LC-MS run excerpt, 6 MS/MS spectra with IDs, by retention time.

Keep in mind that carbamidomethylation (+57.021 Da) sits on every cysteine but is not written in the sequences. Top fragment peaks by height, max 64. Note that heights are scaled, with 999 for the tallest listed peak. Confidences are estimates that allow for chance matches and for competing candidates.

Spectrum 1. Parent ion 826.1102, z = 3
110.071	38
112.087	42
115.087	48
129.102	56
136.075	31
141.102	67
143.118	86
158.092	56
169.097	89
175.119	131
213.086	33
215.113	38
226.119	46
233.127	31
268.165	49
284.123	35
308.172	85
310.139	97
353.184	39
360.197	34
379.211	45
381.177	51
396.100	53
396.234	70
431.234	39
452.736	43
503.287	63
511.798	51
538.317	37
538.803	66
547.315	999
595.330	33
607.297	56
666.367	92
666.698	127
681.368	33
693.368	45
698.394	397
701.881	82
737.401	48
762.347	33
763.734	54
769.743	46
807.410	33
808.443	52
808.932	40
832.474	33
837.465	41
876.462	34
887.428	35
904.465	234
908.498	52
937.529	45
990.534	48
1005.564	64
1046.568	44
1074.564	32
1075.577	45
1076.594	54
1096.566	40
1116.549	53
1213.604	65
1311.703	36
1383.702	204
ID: GLPPDAGPRAAAPPDAPARPAVAGAGR
Estimated confidence: 90%
Annotated peaks: y12^2 547.32 | y8 698.39 | b15 1383.70 | y1 175.12 | internal PPD 310.14 | internal AP 169.10 | a2 143.12 | y15^2 701.88 | internal PRAA 396.23 | internal AP-28 141.10 | y12-17^2 538.80 | y11-17 1005.56 | y11-17^2 503.29 | y1-17 158.09 | y12-17 1076.59 | y10-17 908.50 | y18^2 808.44 | y11^2 511.80 | internal PPDA 381.18 | b3 268.17 | y22-17^2 990.53 | y16^2 737.40 | internal AGP 226.12 | y15-17^2 693.37 | a12 1046.57 | R-17 immonium 112.09 | y9-17 837.47 | y24-17^2 1096.57 | y5 431.23 | y2-17 215.11 | internal PDA 284.12 | y4 360.20 | internal PD 213.09 | y8-17 681.37 | b12 1074.56

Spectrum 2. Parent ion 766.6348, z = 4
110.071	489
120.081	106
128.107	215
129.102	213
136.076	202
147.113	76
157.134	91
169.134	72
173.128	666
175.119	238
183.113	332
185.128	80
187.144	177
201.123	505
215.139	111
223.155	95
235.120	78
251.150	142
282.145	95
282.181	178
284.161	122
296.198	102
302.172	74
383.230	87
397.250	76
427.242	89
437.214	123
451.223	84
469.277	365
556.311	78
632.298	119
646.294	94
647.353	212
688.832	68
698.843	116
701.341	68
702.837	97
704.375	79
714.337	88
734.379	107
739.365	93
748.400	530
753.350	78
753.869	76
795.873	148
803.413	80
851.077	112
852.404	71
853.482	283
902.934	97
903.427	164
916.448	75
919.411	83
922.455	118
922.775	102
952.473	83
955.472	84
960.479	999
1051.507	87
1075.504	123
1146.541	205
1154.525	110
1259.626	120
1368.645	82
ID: VTVTLYGLDGEREPHHLADPDTPVFER
Estimated confidence: 90%
Annotated peaks: y8 960.48 | a2 173.13 | y6 748.40 | b2 201.12 | H immonium 110.07 | b2-18 183.11 | y1 175.12 | y5 647.35 | y10 1146.54 | Y immonium 136.08 | b3-18 282.18 | internal TL-28 187.14 | internal HL 251.15 | internal HLAD 437.21 | y9 1075.50 | internal TVT-18 284.16 | y11 1259.63 | y12^2 698.84 | internal TL 215.14 | F immonium 120.08 | internal HL-28 223.16 | internal LA-28 157.13 | b4-18 383.23 | y18^2 1051.51 | internal LA 185.13 | internal PH 235.12 | internal TVT 302.17 | y18^3 701.34

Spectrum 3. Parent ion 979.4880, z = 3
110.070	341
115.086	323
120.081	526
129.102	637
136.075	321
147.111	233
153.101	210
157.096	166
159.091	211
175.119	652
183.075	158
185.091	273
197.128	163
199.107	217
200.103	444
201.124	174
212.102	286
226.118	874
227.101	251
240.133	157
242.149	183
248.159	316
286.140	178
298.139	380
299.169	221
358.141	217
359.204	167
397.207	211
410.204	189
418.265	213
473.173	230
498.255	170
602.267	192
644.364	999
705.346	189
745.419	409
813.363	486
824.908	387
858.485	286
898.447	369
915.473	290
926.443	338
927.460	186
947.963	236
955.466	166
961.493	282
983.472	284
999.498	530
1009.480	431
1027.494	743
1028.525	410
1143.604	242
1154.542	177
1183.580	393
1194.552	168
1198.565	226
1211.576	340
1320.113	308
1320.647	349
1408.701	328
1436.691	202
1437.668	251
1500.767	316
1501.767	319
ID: WDRGSPNLTPSPQPMEDGLLTPEAVTK
Estimated confidence: 99%
Annotated peaks: y6 644.36 | b9 1027.49 | y1-18 129.10 | a9 999.50 | b7 813.36 | b9-18 1009.48 | y7 745.42 | a11 1183.58 | internal PEA 298.14 | y17-17^2 898.45 | b11 1211.58 | b8 926.44 | a13 1408.70 | y14 13C 1501.77 | y14 1500.77 | y2 248.16 | y8 858.49 | y11 1143.60 | y1 147.11 | internal PMED 473.17 | internal PME 358.14 | y4 418.27 | internal PEAV 397.21 | W immonium 159.09 | b13 1436.69 | b5 602.27 | internal PSPQ 410.20 | internal TPS 286.14 | y4-17^2 201.12 | internal PEAVT 498.26 | b11-17 1194.55 | y18^2 955.47

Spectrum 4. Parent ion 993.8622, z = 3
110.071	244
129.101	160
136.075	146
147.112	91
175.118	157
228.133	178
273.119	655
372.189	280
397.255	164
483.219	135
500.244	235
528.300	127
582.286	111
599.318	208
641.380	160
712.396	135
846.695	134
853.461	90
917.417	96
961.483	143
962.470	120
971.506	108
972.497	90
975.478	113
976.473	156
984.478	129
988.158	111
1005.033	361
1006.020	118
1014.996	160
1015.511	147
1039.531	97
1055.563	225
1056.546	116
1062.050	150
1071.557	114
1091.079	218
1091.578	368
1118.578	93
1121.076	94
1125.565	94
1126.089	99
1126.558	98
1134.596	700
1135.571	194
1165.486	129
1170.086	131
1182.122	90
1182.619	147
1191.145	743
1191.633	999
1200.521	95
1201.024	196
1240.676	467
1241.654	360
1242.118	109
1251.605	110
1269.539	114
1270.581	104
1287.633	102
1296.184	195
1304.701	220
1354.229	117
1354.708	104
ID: SGQVQVLSATPLLQRNPYSSPDIMHIK
Estimated confidence: 99%
Annotated peaks: y21^2 1191.15 | y20^2 1134.60 | b3 273.12 | y22^2 1240.68 | y19^2 13C 1091.58 | y17^2 1005.03 | b4 372.19 | H immonium 110.07 | b5 500.24 | y18^2 1055.56 | y23^2 1304.70 | y19^2 1091.08 | b6 599.32 | y23-17^2 1296.18 | internal QV 228.13 | y3 397.26 | y1-18 129.10 | y5 641.38 | y21-17^2 1182.62 | Y immonium 136.08 | b7 712.40 | b5-17 483.22 | b22^2 1170.09 | y4 528.30 | y24^2 1354.23 | b6-17 582.29 | b10 971.51 | y11 1287.63 | y20-17^2 1126.09 | y1 147.11 | y21-18^2 1182.12 | y7 853.46

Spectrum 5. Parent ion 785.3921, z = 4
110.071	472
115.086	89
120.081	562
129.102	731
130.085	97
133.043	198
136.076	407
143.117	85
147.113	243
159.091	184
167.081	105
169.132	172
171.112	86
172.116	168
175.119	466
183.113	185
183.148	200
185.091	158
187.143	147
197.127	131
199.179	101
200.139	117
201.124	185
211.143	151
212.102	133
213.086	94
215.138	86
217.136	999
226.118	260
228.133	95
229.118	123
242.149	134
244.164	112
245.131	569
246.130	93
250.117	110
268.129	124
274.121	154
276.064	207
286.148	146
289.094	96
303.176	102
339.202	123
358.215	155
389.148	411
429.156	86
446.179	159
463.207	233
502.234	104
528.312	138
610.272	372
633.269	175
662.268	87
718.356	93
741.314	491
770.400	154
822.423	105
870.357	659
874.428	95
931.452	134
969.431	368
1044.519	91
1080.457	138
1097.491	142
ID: MLLCDIKPQIKTSDPSTLQVEMFCQR
Estimated confidence: 99%
Annotated peaks: a2 217.14 | y6 870.36 | b2 245.13 | F immonium 120.08 | y5 741.31 | y1 175.12 | internal LCD 389.15 | y4 610.27 | y7 969.43 | internal PQ 226.12 | y3 463.21 | internal CD 276.06 | C(cam) immonium 133.04 | internal DI-28 201.12 | b5 633.27 | y3-17 446.18 | internal PS 185.09 | b3 358.22 | internal LC 274.12 | internal TL-28 187.14 | y2-17 286.15 | y8 1097.49 | y8-17 1080.46 | internal QI 242.15 | internal TL-18 197.13 | internal PQI 339.20 | internal DI 229.12 | internal QV-28 200.14 | internal PS-18 167.08 | b14^2 822.42 | internal LLCD 502.23 | y2 303.18 | internal CQ 289.09 | y22^3 874.43 | internal QV 228.13 | internal DP 213.09 | internal TL 215.14

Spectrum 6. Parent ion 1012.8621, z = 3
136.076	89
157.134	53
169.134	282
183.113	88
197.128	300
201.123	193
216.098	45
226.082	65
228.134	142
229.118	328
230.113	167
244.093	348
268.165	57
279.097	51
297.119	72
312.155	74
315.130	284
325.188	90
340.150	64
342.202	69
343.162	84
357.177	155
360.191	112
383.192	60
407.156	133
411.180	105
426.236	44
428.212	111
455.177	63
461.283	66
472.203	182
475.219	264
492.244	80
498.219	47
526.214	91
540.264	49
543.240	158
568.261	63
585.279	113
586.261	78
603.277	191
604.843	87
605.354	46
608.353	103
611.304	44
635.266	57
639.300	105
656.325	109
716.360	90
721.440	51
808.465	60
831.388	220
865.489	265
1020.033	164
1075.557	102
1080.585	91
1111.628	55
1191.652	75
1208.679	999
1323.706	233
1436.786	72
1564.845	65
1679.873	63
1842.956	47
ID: IDLNEALTQPVYDQIDPVFGSIFRTGK
Estimated confidence: 99%
Annotated peaks: y11 1208.68 | internal NE 244.09 | b2 229.12 | internal PV 197.13 | internal NEA 315.13 | internal PV-28 169.13 | y8 865.49 | internal PVYD 475.22 | y12 1323.71 | a2 201.12 | internal PVYDQ 603.28 | internal DLNE 472.20 | internal TQ 230.11 | y18^2 1020.03 | internal LNE 357.18 | internal LN 228.13 | internal YDQ 407.16 | internal PVY 360.19 | internal LNEA 428.21 | b6 656.33 | b6-17 639.30 | y5 608.35 | y19-17^2 1075.56 | internal PVYDQI 716.36 | internal QPV 325.19 | Y immonium 136.08 | y11^2 604.84 | internal DLN 343.16 | y11-17 1191.65 | internal DPV 312.16 | y13 1436.79 | internal NEA-18 297.12 | b3 342.20 | y4 461.28 | internal NE-18 226.08 | y14 1564.85 | y15 1679.87 | b5-17 568.26 | y7 808.47 | y10 1111.63 | y6 721.44 | internal YD 279.10 | internal NE-28 216.10 | internal TQPV 426.24

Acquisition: Conditions of this sample: run type: standard. The data were collected using HCD fragmentation. Material: synthetic peptides.